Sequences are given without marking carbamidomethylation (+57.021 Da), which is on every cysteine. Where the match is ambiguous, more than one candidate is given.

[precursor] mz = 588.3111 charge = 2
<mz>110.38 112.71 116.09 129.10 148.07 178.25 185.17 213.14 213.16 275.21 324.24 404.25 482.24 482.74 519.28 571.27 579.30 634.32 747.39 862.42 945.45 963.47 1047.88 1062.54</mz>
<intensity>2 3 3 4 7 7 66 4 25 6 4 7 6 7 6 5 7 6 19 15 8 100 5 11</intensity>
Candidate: IVTDIDDEKK
Reliability: 0.99
Modifications: none | Chemical formula: C50H86N12O20 | Calculated monoisotopic mass: 1174.6081 Da | Share of listed intensity explained: 86% | Cleavages seen: 8 of 9 | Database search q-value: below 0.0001 | Source protein: Eukaryotic translation initiation factor 2 subunit 1 (eif-2alpha, Q9BKU3) | Residues: 273-282 | Protein's organism: Caenorhabditis elegans | Precursor neutral mass: 1174.608 Da | Order not fixed by the main ion series: none
Peak identities: 129.10 -> y1-18, 185.17 -> a2, 213.16 -> b2, 275.21 -> y2, 404.25 -> y3, 482.24 -> y8^2+, 519.28 -> y4, 579.30 -> precursor-18^2+, 634.32 -> y5, 747.39 -> y6, 862.42 -> y7, 945.45 -> y8-18, 963.47 -> y8, 1062.54 -> y9

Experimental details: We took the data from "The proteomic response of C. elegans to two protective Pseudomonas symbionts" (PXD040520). In terms of species, the sample is from Caenorhabditis elegans. Sample details: material: whole body; genotype: wild type; treatment: Pseudomonas lurida MYb11; time: 12 h post L4 (young adult); medium: peptone-free medium plates. The protease used was trypsin. Mass spectrometer Orbitrap Fusion Lumos, fragmentation HCD.